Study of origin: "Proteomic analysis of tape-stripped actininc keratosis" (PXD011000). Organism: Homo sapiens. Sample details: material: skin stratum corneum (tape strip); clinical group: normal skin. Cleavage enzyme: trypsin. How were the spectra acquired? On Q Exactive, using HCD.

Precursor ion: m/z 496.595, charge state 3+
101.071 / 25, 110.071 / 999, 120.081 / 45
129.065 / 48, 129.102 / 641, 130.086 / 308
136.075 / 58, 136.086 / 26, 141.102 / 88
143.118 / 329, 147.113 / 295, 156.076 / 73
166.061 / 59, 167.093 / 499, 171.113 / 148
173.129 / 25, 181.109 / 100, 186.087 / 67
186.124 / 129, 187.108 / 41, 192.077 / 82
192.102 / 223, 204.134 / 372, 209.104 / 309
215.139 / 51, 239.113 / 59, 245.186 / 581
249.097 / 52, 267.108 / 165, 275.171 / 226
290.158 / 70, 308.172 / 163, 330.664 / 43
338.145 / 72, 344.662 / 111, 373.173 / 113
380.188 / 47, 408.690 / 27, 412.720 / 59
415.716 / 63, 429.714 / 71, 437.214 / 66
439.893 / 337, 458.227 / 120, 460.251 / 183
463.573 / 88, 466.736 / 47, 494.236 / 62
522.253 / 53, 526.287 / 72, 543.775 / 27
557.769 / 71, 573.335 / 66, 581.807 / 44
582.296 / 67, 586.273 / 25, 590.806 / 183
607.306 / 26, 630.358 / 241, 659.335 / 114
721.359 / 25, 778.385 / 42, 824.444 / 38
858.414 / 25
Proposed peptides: {"VAHEINH[Carbamidomethyl]GIGQAGK": 0.90}
Modified residues: carbamidomethylation on H7; Source protein: Suprabasin (SBSN, Q6UWP8); Taxon: Homo sapiens; Precursor neutral mass: 1486.763 Da
Fragment assignments: 147.113 y1+; 204.134 y2+; 275.171 y3+; 460.251 y5+; 573.335 y6+; 630.358 y7+; 824.444 y8+; 412.720 y8++; 526.287 y10++; 590.806 y11++; 659.335 y12++; 439.893 y12+++; 463.573 y13+++; 171.113 b2+; 308.172 b3+; 437.214 b4+; 858.414 b7+; 429.714 b7++; 458.227 b8++; 607.306 b11++; 129.102 y1-H2O+; 130.086 y1-NH3+; 186.124 y2-H2O+; 187.108 y2-NH3+; 581.807 y11-H2O++; 582.296 y11-NH3++; 290.158 b3-H2O+; 143.118 a2+; 129.065 internal-AG; 181.109 internal-AH-CO; 186.087 internal-GQ; 209.104 internal-AH; 239.113 internal-HE-CO; 249.097 internal-HE-H2O; 267.108 internal-HE; 338.145 internal-AHE; 494.236 internal-HEIN; 101.071 immonium Q; 110.071 immonium H